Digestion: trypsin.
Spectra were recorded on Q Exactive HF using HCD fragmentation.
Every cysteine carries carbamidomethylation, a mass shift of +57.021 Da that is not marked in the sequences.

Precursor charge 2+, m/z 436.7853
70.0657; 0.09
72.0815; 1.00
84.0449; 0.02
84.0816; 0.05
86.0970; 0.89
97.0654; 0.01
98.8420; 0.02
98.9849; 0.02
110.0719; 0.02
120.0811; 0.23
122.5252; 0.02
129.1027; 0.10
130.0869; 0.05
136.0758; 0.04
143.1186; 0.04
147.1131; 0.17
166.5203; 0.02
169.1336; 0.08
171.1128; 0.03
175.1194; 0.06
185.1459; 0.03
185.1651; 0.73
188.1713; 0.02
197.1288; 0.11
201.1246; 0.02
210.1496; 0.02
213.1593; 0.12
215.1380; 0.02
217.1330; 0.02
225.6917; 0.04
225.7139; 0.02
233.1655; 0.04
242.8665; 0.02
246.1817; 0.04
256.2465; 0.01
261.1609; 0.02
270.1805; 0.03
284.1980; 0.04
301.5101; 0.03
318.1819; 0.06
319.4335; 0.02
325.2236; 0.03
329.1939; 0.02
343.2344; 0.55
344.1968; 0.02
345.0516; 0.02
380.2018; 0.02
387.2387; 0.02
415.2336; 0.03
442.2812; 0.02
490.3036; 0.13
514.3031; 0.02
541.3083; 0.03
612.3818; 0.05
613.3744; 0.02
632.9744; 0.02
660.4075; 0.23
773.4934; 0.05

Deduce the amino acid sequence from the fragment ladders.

Precursor neutral mass is 871.556 Da (m/z 436.7853, charge state 2+).

The y ladder begins at 19.018 (water plus a proton) and is read from the C-terminus:
y1 147.1131: +128.0953 = K
y2 246.1817: +99.0686 = V
y3 343.2344: +97.0527 = P
y4 490.3036: +147.0692 = F
y6 660.4075: +170.1039 = a gap consistent with A + V, or G + L/I
y7 773.4934: +113.0859 = L/I
Last y ion to whole peptide (MH+): 99.07 = V

b ions in order from the N-terminus, measured from a proton (1.007):
b2 213.1593: +212.1520 = a gap consistent with L/I + V
b3 270.1805: +57.0212 = G

b 270.1805 plus y 490.3036 differs from the neutral mass plus two protons by 113.09 = L/I

Peptide: VLGLFPVK | calculated mass: 871.553 Da. These steps cannot tell L from I.

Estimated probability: 99%
Fragment matches: {"y1": 147.1131, "y2": 246.1817, "y3": 343.2344, "y4": 490.3036, "y6": 660.4075, "y7": 773.4934, "b2": 213.1593, "b3": 270.1805, "y1-H2O": 129.1027, "y1-NH3": 130.0869, "y3-H2O": 325.2236, "a2": 185.1651, "internal-LG-CO": 143.1186, "internal-PV-CO": 169.1336, "internal-LG": 171.1128, "internal-PV": 197.1288, "internal-LF-CO": 233.1655, "internal-LF": 261.1609, "internal-LGL": 284.1980, "internal-GLF": 318.1819, "internal-FPV": 344.1968, "internal-GLFP": 415.2336, "P immonium": 70.0657, "V immonium": 72.0815, "K-NH3 immonium": 84.0816, "L/I immonium": 86.0970, "F immonium": 120.0811}